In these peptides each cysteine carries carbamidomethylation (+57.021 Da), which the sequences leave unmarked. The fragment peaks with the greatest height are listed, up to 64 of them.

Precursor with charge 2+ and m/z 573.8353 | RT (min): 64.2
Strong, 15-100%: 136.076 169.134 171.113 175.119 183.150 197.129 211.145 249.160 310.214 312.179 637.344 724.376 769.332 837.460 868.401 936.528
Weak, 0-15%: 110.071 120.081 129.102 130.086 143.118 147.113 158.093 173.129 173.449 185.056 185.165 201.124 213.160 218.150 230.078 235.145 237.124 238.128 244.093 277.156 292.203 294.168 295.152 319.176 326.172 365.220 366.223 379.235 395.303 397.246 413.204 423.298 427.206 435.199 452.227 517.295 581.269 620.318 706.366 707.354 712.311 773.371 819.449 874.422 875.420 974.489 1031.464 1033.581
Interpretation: LPVISPIDHR, 50% / IPVISPIDHR, 50%
The I/L forms fit the peaks equally well.
Peaks accounted for (first sequence):
- imm(H), 110.071
- y1-17, 158.093
- internal-PV-28, 169.134
- internal-IS-28, 173.129
- y1, 175.119
- a2, 183.150
- internal-VI-28, 185.165
- internal-PV, 197.129
- internal-IS, 201.124
- b2, 211.145
- internal-VI, 213.160
- b3-18, 292.203
- y2-18, 294.168
- y2-17, 295.152
- b3, 310.214
- y2, 312.179
- y5^2, 319.176
- internal-PID, 326.172
- a4, 395.303
- internal-PVIS, 397.246
- internal-SPID, 413.204
- b4, 423.298
- y3, 427.206
- y9^2, 517.295
- y5-17, 620.318
- y5, 637.344
- y6-18, 706.366
- y6-17, 707.354
- y6, 724.376
- y7-18, 819.449
- y7, 837.460
- y8, 936.528
- y9, 1033.581

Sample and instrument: organism=Fusobacterium nucleatum subsp. nucleatum ATCC 23726. Sample conditions: strain: ATCC 23726; material: cells; genome: NZ_CP028109.1. For digestion, trypsin was used. Note that the data were acquired on Orbitrap Fusion with HCD fragmentation.